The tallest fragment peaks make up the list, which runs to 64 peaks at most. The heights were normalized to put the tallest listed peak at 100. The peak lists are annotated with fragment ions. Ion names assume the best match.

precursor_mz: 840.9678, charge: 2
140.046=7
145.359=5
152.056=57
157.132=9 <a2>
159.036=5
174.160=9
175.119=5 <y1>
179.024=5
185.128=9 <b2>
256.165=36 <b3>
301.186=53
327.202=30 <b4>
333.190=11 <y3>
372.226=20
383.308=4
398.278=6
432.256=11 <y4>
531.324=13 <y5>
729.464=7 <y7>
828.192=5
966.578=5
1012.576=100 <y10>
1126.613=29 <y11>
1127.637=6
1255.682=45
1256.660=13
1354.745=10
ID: AIAAVENPADVVVVSAR
Reliability: very strong
Molecular formula: C73H125N21O24
Calculated mass: 1679.9206 Da
Error: +0.2 ppm
Matched intensity: 50%
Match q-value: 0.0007
From protein: Small ribosomal subunit protein uS2 (rps-0, P46769)
Residues: 64-80
Species: Caenorhabditis elegans

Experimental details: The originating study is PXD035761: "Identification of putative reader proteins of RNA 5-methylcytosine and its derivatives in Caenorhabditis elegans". The material is from Caenorhabditis elegans. Sample details: material: whole worm lysate, RNA bait pulldown; time: gravid adult; medium: NGM plates with E. coli HB101. Protein cleavage by trypsin. The mass spectrometer was Q Exactive. These are deconvoluted peaks, so an ion of higher charge, the precursor included, can appear at its 1+ m/z.